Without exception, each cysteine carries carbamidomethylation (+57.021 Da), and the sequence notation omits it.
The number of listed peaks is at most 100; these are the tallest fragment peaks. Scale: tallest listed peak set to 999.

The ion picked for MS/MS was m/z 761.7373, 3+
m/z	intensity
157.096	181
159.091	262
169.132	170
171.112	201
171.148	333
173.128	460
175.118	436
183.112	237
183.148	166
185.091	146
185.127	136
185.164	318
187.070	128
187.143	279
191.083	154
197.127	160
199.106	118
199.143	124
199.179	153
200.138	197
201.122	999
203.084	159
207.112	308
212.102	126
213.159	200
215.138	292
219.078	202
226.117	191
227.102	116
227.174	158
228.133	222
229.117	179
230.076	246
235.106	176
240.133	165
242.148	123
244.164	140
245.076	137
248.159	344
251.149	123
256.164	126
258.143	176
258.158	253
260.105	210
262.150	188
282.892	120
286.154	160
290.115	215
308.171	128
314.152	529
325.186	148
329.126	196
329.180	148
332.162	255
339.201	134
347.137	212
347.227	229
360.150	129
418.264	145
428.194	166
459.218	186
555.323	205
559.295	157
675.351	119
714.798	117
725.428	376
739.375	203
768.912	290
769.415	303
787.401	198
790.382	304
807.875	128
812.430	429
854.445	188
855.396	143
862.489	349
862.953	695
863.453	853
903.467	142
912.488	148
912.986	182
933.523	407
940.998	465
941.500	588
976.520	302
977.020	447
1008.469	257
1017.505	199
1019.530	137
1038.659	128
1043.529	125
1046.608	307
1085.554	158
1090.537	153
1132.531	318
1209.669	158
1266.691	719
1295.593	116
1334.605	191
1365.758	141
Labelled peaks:
y2 +TK	248.159
y3 +V	347.227
y4 +A	418.264
y5 +H	555.323
y7 +GI	725.428
y8 +H	862.489
y9 +A	933.523
y10 +L	1046.608
y11 +Y	1209.669
y12 +G	1266.691
y13 +V	1365.758
y15^2 +GN	768.912
y16^2 +S	812.430
y17^2 +T	862.953
y18^2 +V	912.488
y19^2 +G	940.998
y20^2 +A	976.520
y22^2 +SM	1085.554
b2 +IS	201.122
b3 +M	332.162
b11	1017.505
y17-NH3^2	854.445
b2-H2O	183.112
b3-H2O	314.152
a2	173.128
AGV internal	228.133
GVT-H2O internal	240.133
GVT internal	258.143
MAG internal	260.105
SMA internal	290.115
HGI internal	308.171
AGVT internal	329.180
SMAG internal	347.137
TSGN internal	360.150
y15^2 iso1	769.415
y17^2 iso1	863.453
y18^2 iso1	912.986
y19^2 iso1	941.500
y20^2 iso1	977.020
Interpretation: ISMAGVTSGNVGYLAHGIHAVTK [0.99]
PTMs: none
Molecular formula: C100H163N29O30S
Share of listed intensity explained: 53%
Protein match: Aspartate aminotransferase (GOT2, A0A671UCE4)
Residues: 406-428
Organism: Sparus aurata
Order not fixed by the main ion series: G9-N10, G17-I18, T22-K23

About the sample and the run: The sample derives from Sparus aurata. Conditions of this sample: material: skin mucus; treatment: hypoxia. Proteins were proteolysed with trypsin. Instrument | Q Exactive.